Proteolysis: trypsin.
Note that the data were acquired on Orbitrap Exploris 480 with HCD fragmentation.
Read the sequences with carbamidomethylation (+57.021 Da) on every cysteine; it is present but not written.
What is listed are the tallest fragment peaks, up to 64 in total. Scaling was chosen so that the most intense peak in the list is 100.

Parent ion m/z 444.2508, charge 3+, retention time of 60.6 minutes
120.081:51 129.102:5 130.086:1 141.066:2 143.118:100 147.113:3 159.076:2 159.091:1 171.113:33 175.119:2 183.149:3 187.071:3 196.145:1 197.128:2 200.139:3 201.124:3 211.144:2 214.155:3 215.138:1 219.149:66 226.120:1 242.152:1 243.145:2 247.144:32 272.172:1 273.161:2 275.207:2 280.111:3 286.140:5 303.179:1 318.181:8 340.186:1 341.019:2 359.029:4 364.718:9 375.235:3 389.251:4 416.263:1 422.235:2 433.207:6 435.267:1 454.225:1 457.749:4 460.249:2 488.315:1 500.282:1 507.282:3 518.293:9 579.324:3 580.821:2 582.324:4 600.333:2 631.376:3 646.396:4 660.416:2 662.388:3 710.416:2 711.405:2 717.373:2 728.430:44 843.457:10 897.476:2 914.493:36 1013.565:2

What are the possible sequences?
AVFVADPIENKK (99%)

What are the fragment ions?
  120.081 immonium F
  129.102 y1-H2O
  130.086 y1-NH3
  143.118 a2
  147.113 y1
  159.076 AD-CO internal
  171.113 b2
  183.149 PI-CO internal
  187.071 AD internal
  211.144 PI internal
  219.149 VF-CO internal
  243.145 NK internal
  247.144 VF internal
  275.207 y2
  286.140 VAD internal
  318.181 b3
  340.186 PIE internal
  364.718 y6 2+
  389.251 y3
  422.235 y7 2+
  433.207 FVAD internal
  457.749 y8 2+
  500.282 y4-H2O
  507.282 y9 2+
  518.293 y4
  580.821 y10 2+
  582.324 PIENK internal
  631.376 y5
  710.416 y6-H2O
  711.405 y6-NH3
  728.430 y6
  843.457 y7
  897.476 y8-NH3
  914.493 y8
  1013.565 y9

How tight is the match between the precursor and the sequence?
Compared with the calculated m/z (444.2504), the error amounts to +1.0 ppm.

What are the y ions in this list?
y1, y2, y3, y4, y5, y6, y7, y8, y9 and y10.

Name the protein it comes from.
Aspartate-semialdehyde dehydrogenase (asd, Q1MA42, Rhizobium johnstonii), residues 176 to 187; the same sequence is also encoded elsewhere (other genes: 2).

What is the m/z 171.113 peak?
Peak m/z 171.113 -> b2: the first 2 residues (AV), charge 1+.